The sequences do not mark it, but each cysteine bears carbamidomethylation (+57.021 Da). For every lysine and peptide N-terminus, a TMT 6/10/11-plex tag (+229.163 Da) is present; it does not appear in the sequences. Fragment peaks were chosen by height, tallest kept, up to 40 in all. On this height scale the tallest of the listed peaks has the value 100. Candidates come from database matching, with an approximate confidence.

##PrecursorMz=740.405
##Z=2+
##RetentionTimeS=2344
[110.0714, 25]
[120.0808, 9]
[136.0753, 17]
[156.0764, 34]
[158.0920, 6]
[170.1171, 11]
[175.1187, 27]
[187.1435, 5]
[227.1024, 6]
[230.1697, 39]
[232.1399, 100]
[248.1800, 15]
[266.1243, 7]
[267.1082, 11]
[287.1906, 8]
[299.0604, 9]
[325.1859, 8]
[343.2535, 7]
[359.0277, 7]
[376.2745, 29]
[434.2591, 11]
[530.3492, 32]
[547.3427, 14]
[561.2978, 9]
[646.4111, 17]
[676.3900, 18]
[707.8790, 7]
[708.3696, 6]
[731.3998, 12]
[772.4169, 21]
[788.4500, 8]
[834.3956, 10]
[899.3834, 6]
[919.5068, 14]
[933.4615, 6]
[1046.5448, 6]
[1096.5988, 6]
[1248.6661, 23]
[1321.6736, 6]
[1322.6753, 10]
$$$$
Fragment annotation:
y1: 175.12
y2: 232.14
y5: 561.30
y8: 834.40
y9: 933.46
y10: 1046.54
b1: 287.19
b2: 434.26
b3: 547.34
b4: 646.41
b7: 919.51
b10: 1248.67
y1-NH3: 158.09
precursor-H2O++: 731.40
imm. F: 120.08
cleaved tag: 230.17
Shortlist:
1) GFLVSGELTN(deam)GR: 0.99
Elemental formula: C62[13C]4H107N16[15N]O21
Theoretical neutral mass: 1478.7932 Da
Cleavages seen: 7 of 11
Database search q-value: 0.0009
Order not shown by the fragments: S5-E7, L8-N10

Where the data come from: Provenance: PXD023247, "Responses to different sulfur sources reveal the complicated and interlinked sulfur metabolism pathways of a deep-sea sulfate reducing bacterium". Sample origin: Oceanidesulfovibrio marinus. Sample conditions: run type: fraction series; strain: CS1; material: cells. For digestion, trypsin was used. Instrument = Q Exactive Plus; fragmentation = HCD.